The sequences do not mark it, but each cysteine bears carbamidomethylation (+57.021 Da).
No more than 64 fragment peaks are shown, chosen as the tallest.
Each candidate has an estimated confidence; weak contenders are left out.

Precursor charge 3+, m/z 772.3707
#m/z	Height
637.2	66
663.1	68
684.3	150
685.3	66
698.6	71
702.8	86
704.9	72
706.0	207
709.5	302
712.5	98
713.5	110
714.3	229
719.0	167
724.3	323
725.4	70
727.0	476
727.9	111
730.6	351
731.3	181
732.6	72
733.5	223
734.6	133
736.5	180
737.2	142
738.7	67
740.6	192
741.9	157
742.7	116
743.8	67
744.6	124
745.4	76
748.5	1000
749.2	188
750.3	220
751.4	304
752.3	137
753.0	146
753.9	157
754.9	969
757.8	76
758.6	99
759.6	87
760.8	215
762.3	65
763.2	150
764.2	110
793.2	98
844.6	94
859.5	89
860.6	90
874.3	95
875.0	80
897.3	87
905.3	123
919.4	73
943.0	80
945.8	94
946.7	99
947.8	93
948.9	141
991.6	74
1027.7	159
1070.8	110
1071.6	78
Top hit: NYQEAKDAFLGSFLYE(+14.02)YSR, 0.85 / none of these, 0.15
Modified residues: methylation on E16
Molecular formula: C107H151N25O33
Calculated monoisotopic mass: 2314.0906 Da
Bonds covered: 5 of 18
From protein: Albumin (ALB, P02769)
Position in protein: 341-359
Neutral mass: 2314.090 Da
Stretches of unproven order: N1-A8, F9-S12, Y15-Y17, S18-R19
Annotation:
- 731.3: y5
- 844.6: y6
- 991.6: y7
- 698.6: y11^2
- 663.1: b12^2
- 736.5: b13^2
- 1027.7: b17^2

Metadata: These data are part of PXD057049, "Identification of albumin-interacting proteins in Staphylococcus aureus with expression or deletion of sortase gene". Sampled organism(s): Staphylococcus aureus. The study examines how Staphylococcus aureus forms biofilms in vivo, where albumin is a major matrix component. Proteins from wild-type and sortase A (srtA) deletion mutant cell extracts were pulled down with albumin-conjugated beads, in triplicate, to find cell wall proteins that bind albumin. The sample: genotype: wild type; treatment: albumin bait; extract: albumin pull-down. The sample was digested using trypsin. Peptides were fragmented with CID and the spectra were recorded on LTQ Orbitrap Elite. Expect fragment mass errors of up to 0.5 m/z.